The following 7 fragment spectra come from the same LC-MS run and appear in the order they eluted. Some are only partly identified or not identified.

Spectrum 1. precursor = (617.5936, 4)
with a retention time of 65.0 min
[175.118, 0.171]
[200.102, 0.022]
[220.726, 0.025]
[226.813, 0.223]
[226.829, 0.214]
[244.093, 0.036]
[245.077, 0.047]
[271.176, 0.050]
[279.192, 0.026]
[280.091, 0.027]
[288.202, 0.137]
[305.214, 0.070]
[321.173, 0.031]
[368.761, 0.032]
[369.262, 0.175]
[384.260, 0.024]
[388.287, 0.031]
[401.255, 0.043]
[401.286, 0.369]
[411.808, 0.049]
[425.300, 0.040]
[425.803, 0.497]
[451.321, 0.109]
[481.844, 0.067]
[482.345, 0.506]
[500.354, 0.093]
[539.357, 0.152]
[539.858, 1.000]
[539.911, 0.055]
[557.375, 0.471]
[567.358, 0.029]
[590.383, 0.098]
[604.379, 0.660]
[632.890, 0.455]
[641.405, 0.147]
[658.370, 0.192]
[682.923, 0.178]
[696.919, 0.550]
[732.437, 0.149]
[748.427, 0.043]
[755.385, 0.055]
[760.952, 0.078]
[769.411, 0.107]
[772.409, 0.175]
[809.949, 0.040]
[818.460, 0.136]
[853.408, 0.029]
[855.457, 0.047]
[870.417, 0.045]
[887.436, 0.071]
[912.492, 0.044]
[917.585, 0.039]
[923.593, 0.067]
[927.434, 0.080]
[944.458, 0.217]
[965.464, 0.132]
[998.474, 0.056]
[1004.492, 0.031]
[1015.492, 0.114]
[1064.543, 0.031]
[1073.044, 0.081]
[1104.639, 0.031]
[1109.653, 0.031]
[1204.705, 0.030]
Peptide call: (tmtpro)-K(tmtpro)LLDEGQAGDN(deam)C(cam)GVLLR
Probability: 0.60
Competing matches: (tmtpro)-K(tmtpro)LLDEGQAGDNC(cam)GVLLR picked at isotope +1, 0.30
A deamidated peptide is hard to tell from a heavier isotope of the unmodified one.
Taxon: Bdellovibrio bacteriovorus
Peak annotations, assuming the first:
- y1, 175.118
- internal QA, 200.102
- internal AGD, 244.093
- internal DE, 245.077
- y2-NH3, 271.176
- y5²⁺, 279.192
- y2, 288.202
- whole tag, 305.214
- b1²⁺, 369.262
- y3-NH3, 384.260
- y3, 401.286
- b2²⁺, 425.803
- b3²⁺, 482.345
- y4, 500.354
- b4²⁺, 539.858
- y5, 557.375
- b5²⁺, 604.379
- b6²⁺, 632.890
- b7²⁺, 696.919
- b8²⁺, 732.437
- b9²⁺, 760.952
- b10-NH3²⁺, 809.949
- b10²⁺, 818.460

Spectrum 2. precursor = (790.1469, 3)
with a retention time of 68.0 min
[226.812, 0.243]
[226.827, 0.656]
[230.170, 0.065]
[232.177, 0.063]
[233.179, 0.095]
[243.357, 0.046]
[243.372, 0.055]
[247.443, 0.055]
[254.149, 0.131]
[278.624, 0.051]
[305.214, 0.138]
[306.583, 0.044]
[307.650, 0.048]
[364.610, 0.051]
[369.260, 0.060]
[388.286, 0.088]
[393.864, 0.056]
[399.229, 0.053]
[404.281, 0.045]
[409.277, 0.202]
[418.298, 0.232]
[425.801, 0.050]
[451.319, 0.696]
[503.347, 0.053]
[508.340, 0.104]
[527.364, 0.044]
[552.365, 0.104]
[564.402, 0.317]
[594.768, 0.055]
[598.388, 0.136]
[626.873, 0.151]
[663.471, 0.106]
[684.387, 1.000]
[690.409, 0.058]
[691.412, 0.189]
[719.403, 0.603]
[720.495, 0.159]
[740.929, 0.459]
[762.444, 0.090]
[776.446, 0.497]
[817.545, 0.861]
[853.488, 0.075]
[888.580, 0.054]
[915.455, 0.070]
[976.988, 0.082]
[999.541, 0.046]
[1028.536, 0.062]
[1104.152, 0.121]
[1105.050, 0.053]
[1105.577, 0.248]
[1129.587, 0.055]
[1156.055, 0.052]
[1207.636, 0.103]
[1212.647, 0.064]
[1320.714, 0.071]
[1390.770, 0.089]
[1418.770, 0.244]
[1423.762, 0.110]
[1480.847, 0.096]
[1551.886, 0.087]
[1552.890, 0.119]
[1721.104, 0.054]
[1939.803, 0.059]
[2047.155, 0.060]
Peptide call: (tmtpro)-K(tmtpro)ITQ(deam)GDDLAPGVLK(tmtpro)
Probability: 0.90
Calculated monoisotopic mass: 2367.4195 Da
Cleavages seen: 10 of 13
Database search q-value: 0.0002
Residues whose order the peaks leave open: T3-D6
Peak annotations:
- internal PGV, 254.149
- whole tag, 305.214
- b1²⁺, 369.260
- y5²⁺, 409.277
- b2²⁺, 425.801
- y1, 451.319
- y2, 564.402
- b6²⁺, 626.873
- y3, 663.471
- b7²⁺, 684.387
- y4, 720.495
- b8²⁺, 740.929
- b9²⁺, 776.446
- y5, 817.545
- b11²⁺, 853.488
- y6, 888.580
- b8, 1480.847
- b9, 1551.886
- b9 iso1, 1552.890

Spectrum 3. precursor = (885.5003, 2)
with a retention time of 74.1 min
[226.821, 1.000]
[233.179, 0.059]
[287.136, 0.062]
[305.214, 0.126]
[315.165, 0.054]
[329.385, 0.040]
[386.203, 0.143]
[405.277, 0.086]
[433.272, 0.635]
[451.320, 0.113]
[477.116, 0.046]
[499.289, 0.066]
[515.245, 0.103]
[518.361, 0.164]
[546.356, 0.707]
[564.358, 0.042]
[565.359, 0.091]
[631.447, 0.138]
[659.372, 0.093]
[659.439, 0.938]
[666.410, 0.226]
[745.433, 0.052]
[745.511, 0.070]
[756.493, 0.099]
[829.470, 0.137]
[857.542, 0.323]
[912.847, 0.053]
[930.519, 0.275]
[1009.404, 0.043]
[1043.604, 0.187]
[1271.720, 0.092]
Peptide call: VSQALDILTYTNK(tmtpro)
Probability: 0.99
Calculated monoisotopic mass: 1768.9896 Da
Cleavages seen: 9 of 12
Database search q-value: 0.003
Residues whose order the peaks leave open: V1-Q3, D6-I7
Peak annotations:
- internal SQA, 287.136
- whole tag, 305.214
- b3, 315.165
- b4, 386.203
- y1, 451.320
- b5, 499.289
- y2, 565.359
- y3, 666.410
- y4, 829.470
- y5, 930.519
- y6, 1043.604
- y8, 1271.720

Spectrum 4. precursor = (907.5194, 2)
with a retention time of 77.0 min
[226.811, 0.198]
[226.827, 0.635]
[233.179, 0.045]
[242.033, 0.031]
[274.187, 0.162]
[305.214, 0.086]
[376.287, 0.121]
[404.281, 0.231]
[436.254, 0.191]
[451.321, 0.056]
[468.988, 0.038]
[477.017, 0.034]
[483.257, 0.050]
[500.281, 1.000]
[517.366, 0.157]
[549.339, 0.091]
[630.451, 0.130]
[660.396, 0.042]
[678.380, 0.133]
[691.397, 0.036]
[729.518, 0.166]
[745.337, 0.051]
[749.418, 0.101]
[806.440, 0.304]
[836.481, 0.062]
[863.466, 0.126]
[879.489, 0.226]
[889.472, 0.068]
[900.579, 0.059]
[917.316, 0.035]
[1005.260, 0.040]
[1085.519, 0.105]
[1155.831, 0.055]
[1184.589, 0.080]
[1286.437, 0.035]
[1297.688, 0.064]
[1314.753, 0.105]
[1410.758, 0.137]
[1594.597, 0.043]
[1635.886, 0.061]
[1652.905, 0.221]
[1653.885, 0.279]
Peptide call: (tmtpro)-VILVGNLGQ(deam)DPEVR
Probability: 0.90
Calculated monoisotopic mass: 1813.0270 Da
Cleavages seen: 7 of 13
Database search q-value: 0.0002
Residues whose order the peaks leave open: G5-N6, L7-D10, P11-E12, V13-R14
Peak annotations:
- y2, 274.187
- whole tag, 305.214
- a1, 376.287
- b1, 404.281
- y4-NH3, 483.257
- y4, 500.281
- b2, 517.366
- b3, 630.451
- b4, 729.518
- b6, 900.579
- y10, 1085.519
- y11, 1184.589
- b10, 1314.753
- y13, 1410.758

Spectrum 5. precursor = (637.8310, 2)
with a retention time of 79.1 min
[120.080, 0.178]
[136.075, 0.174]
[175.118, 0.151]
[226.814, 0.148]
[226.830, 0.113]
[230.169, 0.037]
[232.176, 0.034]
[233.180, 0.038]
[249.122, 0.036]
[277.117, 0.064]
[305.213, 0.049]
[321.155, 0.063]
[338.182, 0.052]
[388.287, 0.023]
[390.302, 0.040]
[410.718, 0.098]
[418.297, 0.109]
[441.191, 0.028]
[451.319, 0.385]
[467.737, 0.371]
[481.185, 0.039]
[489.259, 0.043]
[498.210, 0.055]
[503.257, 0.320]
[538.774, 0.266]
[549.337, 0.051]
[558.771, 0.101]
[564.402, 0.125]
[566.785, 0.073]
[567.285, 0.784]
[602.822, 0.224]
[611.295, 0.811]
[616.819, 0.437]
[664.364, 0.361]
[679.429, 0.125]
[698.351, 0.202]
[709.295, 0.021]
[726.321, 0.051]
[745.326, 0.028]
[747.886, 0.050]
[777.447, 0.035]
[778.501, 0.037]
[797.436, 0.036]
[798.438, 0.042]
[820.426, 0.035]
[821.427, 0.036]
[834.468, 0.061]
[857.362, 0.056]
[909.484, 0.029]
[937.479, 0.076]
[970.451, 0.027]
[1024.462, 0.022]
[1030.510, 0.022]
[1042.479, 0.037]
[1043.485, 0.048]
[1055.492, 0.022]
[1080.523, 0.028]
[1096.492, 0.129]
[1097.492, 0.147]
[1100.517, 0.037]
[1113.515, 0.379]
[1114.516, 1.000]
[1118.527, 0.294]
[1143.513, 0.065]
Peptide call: (tmtpro)-LMDLGCYR
Probability: 0.99
Calculated monoisotopic mass: 1273.6484 Da
Cleavages seen: 7 of 7
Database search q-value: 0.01
Residues whose order the peaks leave open: none
Peak annotations:
- imm Y, 136.075
- y1, 175.118
- whole tag, 305.213
- y2-NH3, 321.155
- y2, 338.182
- a1, 390.302
- b1, 418.297
- y3, 441.191
- y4-NH3, 481.185
- y4, 498.210
- b2, 549.337
- y5, 611.295
- b3, 664.364
- y6-NH3, 709.295
- y6, 726.321
- b4, 777.447
- b5, 834.468
- y7, 857.362
- a6, 909.484
- b6, 937.479

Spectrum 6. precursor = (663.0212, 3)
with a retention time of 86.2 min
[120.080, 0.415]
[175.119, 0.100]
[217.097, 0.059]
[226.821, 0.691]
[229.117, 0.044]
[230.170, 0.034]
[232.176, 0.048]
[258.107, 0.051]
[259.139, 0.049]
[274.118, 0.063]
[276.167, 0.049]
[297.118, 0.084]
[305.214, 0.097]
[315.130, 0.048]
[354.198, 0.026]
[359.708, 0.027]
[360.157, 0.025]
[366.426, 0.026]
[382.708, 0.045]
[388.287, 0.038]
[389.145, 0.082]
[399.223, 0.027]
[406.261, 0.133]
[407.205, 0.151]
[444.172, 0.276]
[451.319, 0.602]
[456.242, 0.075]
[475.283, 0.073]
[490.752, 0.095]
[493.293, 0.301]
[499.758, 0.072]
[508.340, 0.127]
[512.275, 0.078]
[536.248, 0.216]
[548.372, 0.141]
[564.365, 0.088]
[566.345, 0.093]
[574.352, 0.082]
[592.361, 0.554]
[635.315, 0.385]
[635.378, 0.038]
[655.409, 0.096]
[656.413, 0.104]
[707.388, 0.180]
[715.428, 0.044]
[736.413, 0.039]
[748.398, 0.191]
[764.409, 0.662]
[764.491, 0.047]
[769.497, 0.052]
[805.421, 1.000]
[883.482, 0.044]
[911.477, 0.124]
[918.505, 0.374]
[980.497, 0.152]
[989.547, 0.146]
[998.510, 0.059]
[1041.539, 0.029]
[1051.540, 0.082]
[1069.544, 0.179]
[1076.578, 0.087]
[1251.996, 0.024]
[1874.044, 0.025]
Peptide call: (tmtpro)-TSVN(deam)GFSALGLVEMTR
Probability: 0.99
Calculated monoisotopic mass: 1986.0417 Da
Cleavages seen: 15 of 15
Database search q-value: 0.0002
Residues whose order the peaks leave open: none
Peak annotations:
- imm F, 120.080
- y1, 175.119
- internal VE, 229.117
- y2-NH3, 259.139
- y2, 276.167
- whole tag, 305.214
- internal VEM, 360.157
- internal GLVE, 399.223
- b1, 406.261
- y3, 407.205
- b2-H2O, 475.283
- b2, 493.293
- y4, 536.248
- a3, 564.365
- b3-H2O, 574.352
- b3, 592.361
- y5, 635.315
- b4, 707.388
- a5, 736.413
- y6, 748.398
- b5, 764.409
- y7, 805.421
- a6, 883.482
- b6, 911.477
- y8, 918.505
- b7-H2O, 980.497
- y9, 989.547
- b7, 998.510
- b8-H2O, 1051.540
- b8, 1069.544
- y10, 1076.578

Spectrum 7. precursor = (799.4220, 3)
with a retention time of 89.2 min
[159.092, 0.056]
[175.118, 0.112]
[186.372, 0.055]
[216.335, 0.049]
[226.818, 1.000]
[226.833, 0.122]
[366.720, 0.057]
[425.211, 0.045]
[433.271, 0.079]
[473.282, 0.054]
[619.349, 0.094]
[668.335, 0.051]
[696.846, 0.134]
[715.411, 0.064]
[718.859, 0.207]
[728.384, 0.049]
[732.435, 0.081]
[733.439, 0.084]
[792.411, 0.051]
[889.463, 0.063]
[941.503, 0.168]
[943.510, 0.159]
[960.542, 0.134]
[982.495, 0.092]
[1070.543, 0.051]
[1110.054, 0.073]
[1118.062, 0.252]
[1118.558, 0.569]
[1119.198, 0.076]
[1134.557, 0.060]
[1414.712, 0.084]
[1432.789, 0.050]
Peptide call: (tmtpro)-QWIIDTPFQPELENAIR, carrying a sodium ion in place of a proton (+21.982 Da) at an undetermined site
Probability: 0.90
Peak annotations:
- imm W, 159.092
- y1, 175.118
- b1, 433.271
- y4, 473.282
- b2, 619.349
- y11²⁺, 668.335
- y6, 715.411
- y12²⁺, 718.859
- b3, 732.435
- y15²⁺, 889.463
- b5-NH3, 943.510
- b5, 960.542
- y16²⁺, 982.495

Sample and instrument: Cleavage enzyme: trypsin. Spectra from Orbitrap Fusion Lumos.